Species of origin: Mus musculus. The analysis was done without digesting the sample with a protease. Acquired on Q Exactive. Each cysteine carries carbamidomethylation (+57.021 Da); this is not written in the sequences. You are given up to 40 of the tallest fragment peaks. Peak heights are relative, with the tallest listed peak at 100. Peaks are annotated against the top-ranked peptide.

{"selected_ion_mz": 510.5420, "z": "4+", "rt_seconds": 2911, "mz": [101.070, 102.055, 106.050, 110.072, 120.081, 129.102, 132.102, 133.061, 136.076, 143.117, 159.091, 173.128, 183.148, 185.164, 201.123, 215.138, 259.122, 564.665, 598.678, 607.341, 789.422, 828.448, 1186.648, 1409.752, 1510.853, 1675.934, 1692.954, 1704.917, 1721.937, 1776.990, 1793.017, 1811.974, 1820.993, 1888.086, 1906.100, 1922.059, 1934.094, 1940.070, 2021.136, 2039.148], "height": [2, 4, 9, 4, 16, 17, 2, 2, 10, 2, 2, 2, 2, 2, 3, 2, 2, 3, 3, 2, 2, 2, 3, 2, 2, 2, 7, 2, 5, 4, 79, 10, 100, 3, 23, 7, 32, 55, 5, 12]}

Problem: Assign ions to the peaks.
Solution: {"106.050": "y1 +S", "1186.648": "y9", "828.448": "y12++ +PWW", "1811.974": "y13 +R", "1940.070": "y14 +K", "564.665": "b12+++", "1820.993": "b13 +E", "1934.094": "b14 +L", "201.123": "y2-H2O", "1922.059": "y14-H2O", "1793.017": "a13", "1906.100": "a14", "2039.148": "prec", "101.070": "immonium Q", "102.055": "immonium E", "159.091": "immonium W"}

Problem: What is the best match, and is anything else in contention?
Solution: VKRPWWWRLRVQELS 99%

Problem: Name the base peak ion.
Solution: Identity of m/z 1820.993: b13 - the first 13 residues (VKRPWWWRLRVQE), charge 1+.

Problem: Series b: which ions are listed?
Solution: b12, b13 and b14.

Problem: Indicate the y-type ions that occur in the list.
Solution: y1, y9, y12, y13 and y14.